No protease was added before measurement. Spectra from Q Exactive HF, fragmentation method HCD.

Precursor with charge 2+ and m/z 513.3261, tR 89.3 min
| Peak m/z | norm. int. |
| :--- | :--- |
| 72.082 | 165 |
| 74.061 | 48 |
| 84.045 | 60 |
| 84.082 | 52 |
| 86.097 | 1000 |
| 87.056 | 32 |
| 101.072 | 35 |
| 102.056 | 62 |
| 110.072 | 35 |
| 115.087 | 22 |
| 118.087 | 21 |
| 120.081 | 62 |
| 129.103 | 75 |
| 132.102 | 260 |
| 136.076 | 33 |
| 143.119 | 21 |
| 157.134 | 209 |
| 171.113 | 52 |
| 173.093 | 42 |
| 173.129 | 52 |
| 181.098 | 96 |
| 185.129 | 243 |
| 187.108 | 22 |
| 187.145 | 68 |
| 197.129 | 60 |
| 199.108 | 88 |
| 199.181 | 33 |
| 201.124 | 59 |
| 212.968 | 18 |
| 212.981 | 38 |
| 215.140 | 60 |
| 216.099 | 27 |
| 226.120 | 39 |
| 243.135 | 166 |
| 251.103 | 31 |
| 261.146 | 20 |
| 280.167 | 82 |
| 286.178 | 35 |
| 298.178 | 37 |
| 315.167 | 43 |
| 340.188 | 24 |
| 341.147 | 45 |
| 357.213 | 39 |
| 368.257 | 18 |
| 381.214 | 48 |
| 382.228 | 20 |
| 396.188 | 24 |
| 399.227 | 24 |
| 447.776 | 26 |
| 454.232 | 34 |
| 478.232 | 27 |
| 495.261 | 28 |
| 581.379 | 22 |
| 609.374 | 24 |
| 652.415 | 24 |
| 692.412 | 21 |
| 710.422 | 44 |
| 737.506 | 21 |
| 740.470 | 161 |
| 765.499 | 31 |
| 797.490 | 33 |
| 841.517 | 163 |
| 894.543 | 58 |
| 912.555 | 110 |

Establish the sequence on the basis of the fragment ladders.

The 2+ precursor ion, m/z 513.3261, has neutral mass 1024.638 Da.

The y ladder begins at 19.018 (water plus a proton) and is read from the C-terminus:
y1 132.102: +113.084 = L/I
y2 261.146: +129.044 = E
y? 740.470: +479.324 = residues left unassigned
y? 841.517: +101.047 = T
y? 912.555: +71.038 = A
Difference between MH+ and the last y ion: 113.09 = L/I

b series, reading in from the N-terminus, initial value a proton (1.007):
b2 185.129: +184.122 = maybe A + L/I; order not shown
b3 286.178: +101.049 = T
b? 652.415: +366.237 = residues left unassigned
b? 765.499: +113.084 = L/I
b? 894.543: +129.044 = E
The last b ion falls 113.09 short of MH+ minus water, which corresponds to L/I

These singly charged ions give only part of the sequence: LAT[366.237 Da]LEL. Leu and Ile weigh the same, so both are written L.

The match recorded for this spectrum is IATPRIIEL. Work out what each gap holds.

PRI accounts for the 366.237 gap (calc. 366.238).
Its calculated mass is 1024.628 Da, and the precursor gives 1024.638.

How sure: 99%
Peaks accounted for: 74.061 immonium T | 84.045 immonium E-H2O | 86.097 immonium L/I | 102.056 immonium E | 132.102 y1 | 157.134 a2 | 171.113 internal TP-CO | 173.093 internal AT | 181.098 internal TP-H2O | 185.129 b2 | 199.108 internal TP | 243.135 y2-H2O | 261.146 y2 | 286.178 b3 | 447.776 b8++ | 609.374 internal PRIIE | 652.415 b6 | 737.506 a7 | 740.470 y6 | 765.499 b7 | 841.517 y7 | 894.543 b8 | 912.555 y8